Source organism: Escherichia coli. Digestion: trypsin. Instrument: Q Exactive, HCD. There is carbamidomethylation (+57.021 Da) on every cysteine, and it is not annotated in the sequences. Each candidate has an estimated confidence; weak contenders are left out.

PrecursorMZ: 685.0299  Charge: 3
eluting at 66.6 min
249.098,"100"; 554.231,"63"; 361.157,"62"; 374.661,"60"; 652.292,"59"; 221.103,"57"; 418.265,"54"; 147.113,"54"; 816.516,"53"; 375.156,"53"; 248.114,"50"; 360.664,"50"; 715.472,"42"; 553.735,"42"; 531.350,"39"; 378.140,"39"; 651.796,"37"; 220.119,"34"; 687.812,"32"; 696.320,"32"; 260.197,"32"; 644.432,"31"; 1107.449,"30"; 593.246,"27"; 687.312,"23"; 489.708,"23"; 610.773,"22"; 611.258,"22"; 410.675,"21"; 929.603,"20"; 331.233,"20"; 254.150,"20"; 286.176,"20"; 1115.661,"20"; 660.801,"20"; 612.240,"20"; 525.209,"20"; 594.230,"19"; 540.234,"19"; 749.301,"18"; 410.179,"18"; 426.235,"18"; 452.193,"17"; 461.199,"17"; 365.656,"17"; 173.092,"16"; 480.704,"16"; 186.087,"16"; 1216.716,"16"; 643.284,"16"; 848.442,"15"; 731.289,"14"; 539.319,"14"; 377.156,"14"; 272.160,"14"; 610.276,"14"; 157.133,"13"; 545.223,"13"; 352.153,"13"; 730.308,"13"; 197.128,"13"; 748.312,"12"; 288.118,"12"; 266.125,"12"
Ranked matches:
- QHEFSHATGELTALLSAIK, 99%
Mods: none
Monoisotopic mass: 2052.0640 Da
Bonds covered: 12 of 18
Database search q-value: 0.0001
Protein match: Fructose-1,6-bisphosphatase class 1 (fbp, Q8XCF0)
Residues: 12-30
Taxon: Escherichia coli
Observed mass: 2052.068 Da
Stretches of unproven order: Q1-H2, E3-A7, G9-E10
Marked peaks: 147.113 (y1); 260.197 (y2); 331.233 (y3); 418.265 (y4); 531.350 (y5); 644.432 (y6); 715.472 (y7); 816.516 (y8); 929.603 (y9); 1115.661 (y11); 1216.716 (y12); 266.125 (b2); 248.114 (b2-18); 249.098 (b2-17); 377.156 (b3-18); 378.140 (b3-17); 525.209 (b4-17); 611.258 (b5-18); 612.240 (b5-17); 748.312 (b6-18); 749.301 (b6-17); 374.661 (b6-18^2); 375.156 (b6-17^2); 410.179 (b7-18^2); 410.675 (b7-17^2); 461.199 (b8-17^2); 489.708 (b9-17^2); 1107.449 (b10-17); 553.735 (b10-18^2); 554.231 (b10-17^2); 610.276 (b11-18^2); 610.773 (b11-17^2); 660.801 (b12-18^2); 696.320 (b13-18^2); 173.092 (int AT); 254.150 (int LSA-18); 272.160 (int LSA); 286.176 (int LTA); 288.118 (int TGE)